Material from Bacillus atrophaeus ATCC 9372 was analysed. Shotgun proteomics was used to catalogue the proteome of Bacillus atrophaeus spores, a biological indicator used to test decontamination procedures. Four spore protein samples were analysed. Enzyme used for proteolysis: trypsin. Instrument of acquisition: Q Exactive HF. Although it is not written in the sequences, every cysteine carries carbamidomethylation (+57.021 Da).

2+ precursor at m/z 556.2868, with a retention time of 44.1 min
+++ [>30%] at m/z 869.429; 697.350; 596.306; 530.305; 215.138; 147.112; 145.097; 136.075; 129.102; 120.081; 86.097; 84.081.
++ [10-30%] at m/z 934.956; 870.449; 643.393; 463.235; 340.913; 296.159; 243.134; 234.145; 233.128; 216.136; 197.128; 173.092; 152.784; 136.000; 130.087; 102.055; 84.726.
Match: EIATTGTGFSK (99%)
PTMs: none
Formula: C48H78N12O18
Precursor mass error: +3.0 ppm
Matched intensity: 75%
Bonds covered: 5 of 10
Organism: Bacillus atrophaeus
Annotation: {"84.081": "immonium K-NH3", "86.097": "immonium L/I", "102.055": "a1", "120.081": "immonium F", "129.102": "y1-H2O", "130.087": "y1-NH3", "145.097": "int(AT-CO)", "147.112": "y1", "173.092": "int(AT)", "215.138": "a2", "216.136": "y2-H2O", "234.145": "y2", "243.134": "b2", "296.159": "b3-H2O", "596.306": "y6", "697.350": "y7", "869.429": "y9"}